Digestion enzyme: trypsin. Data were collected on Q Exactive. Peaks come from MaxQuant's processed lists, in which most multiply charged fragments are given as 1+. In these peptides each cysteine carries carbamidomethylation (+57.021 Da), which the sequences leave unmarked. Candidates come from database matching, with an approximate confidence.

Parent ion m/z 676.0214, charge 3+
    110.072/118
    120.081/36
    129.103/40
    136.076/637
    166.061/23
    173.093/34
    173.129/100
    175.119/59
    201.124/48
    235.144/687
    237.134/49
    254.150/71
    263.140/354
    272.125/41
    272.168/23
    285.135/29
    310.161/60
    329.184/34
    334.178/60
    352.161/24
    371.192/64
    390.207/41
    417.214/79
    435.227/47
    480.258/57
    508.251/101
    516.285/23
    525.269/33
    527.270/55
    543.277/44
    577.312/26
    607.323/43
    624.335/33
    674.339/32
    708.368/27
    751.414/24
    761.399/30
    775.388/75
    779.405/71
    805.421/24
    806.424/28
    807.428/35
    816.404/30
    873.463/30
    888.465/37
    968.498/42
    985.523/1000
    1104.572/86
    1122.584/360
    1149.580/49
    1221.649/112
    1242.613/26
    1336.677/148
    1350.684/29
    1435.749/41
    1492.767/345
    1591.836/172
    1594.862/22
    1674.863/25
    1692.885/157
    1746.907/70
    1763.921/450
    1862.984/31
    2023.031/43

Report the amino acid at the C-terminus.
Arginine, i.e. R.

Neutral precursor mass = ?
(m/z − 1.00728) × 3 = 2025.042 Da.

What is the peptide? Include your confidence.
{"YVATVGVDVHPLTFHTNR": 0.99}

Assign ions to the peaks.
175.119 y1
390.207 y3
527.270 y4
674.339 y5
775.388 y6
888.465 y7
985.523 y8
1122.584 y9
1221.649 y10
1336.677 y11
1435.749 y12
1492.767 y13
1591.836 y14
1692.885 y15
1763.921 y16
1862.984 y17
263.140 b2
334.178 b3
435.227 b4
968.498 y8-NH3
1104.572 y9-H2O
1674.863 y15-H2O
1746.907 y16-NH3
873.463 y16-H2O++
417.214 b4-H2O
516.285 b5-H2O
235.144 a2
173.093 int AT
173.129 int TV-CO
201.124 int TV
237.134 int VH
272.125 int GVD
285.135 int FH
329.184 int ATVG
352.161 int DVH
371.192 int VGVD
110.072 imm(H)
120.081 imm(F)
136.076 imm(Y)

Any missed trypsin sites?
No missed sites.

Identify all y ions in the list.
y1, y3, y4, y5, y6, y7, y8, y9, y10, y11, y12, y13, y14, y15, y16 and y17.